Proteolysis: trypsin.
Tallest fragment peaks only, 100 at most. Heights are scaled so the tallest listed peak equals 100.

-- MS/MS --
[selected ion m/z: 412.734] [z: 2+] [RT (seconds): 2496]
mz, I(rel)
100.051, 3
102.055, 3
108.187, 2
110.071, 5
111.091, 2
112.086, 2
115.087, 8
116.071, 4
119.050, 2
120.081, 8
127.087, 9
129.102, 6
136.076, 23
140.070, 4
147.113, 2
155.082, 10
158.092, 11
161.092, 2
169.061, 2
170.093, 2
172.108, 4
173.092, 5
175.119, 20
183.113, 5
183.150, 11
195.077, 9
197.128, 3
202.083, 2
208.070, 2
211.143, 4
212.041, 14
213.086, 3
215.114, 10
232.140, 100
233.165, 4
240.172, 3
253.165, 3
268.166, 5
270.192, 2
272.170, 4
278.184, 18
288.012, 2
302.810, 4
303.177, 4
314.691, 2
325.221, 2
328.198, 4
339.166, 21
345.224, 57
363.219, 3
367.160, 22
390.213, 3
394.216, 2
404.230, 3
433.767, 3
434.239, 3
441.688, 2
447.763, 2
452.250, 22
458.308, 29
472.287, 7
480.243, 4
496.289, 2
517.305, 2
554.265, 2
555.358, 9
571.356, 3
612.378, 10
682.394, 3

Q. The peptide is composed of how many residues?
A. 8 residues long.

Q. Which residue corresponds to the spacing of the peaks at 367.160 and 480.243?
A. Difference 113.083, in line with leucine or isoleucine (L/I) (residue mass 113.084).

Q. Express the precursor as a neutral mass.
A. Neutral mass = 2 × (m/z − 1.00728) = 823.453 Da.

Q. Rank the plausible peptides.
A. (pyro)-QTGPLIGR
Confidence in the match: confident

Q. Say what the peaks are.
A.
112.086  imm. R-NH3
127.087  int GP-CO
155.082  int GP
158.092  y1-NH3
175.119  y1
183.150  int PL-CO
195.077  b2-H2O
211.143  int PL
213.086  b2
215.114  y2-NH3
232.140  y2
268.166  int GPL
278.184  y5^2
328.198  y3-NH3
339.166  a4
345.224  y3
367.160  b4
452.250  a5
458.308  y4
480.243  b5
555.358  y5
612.378  y6

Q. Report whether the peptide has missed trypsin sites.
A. No.

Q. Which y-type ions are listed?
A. y1, y2, y3, y4, y5 and y6.